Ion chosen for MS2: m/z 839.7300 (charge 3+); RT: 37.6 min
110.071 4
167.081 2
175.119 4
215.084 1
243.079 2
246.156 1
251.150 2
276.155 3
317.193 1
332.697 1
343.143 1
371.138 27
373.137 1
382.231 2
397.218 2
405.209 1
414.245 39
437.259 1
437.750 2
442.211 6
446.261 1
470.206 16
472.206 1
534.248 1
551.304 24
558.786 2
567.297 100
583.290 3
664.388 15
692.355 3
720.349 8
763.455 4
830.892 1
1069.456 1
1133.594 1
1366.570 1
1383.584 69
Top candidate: (+43.01)-AKTC(+57.02)TFILRGGAEQFMEETER
ID confidence: high, 90%
Elemental formula: C106H169N31O36S2
Calculated mass: 2516.1788 Da
Cleavages seen: 5 of 20
Stretches of unproven order: A1-R9, G10-E13, Q14-E17, T19-E20
Fragment ions: 1383.584 [y12], 175.119 [y1], 534.248 [y4], 1069.456 [y8], 405.209 [y3]

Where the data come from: The sample under study is from Homo sapiens. Digestion protease: trypsin. Which fragmentation method? HCD.